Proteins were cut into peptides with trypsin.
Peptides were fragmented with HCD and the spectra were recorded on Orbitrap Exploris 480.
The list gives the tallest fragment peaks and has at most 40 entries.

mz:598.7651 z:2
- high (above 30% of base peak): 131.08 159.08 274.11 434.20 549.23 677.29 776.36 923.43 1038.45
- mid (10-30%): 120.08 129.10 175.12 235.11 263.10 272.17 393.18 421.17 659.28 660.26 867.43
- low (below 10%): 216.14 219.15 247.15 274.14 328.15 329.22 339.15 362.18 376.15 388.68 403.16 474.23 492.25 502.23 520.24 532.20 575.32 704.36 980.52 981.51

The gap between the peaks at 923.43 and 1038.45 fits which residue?
The spacing comes out at 115.02. That corresponds to aspartate (D), residue mass 115.03.

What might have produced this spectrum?
SADFVQDGSDR, 99%

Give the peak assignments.
175.12 is y1, 434.20 is y4, 549.23 is y5, 677.29 is y6, 339.15 is y6++, 776.36 is y7, 388.68 is y7++, 923.43 is y8, 1038.45 is y9, 159.08 is b2, 274.11 is b3, 421.17 is b4, 520.24 is b5, 532.20 is y5-NH3, 659.28 is y6-H2O, 660.26 is y6-NH3, 403.16 is b4-H2O, 502.23 is b5-H2O, 131.08 is a2, 393.18 is a4, 492.25 is a5, 219.15 is int FV-CO, 235.11 is int DF-CO, 247.15 is int FV, 263.10 is int DF, 120.08 is F immonium

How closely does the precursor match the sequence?
Computed m/z 598.7625, giving +4.3 ppm error.

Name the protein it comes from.
GTP 3',8-cyclase (moaA, A0A4P6HQA5, Solidesulfovibrio carbinolicus), residues 222 to 232.

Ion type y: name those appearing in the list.
y1, y4, y5, y6, y7, y8 and y9.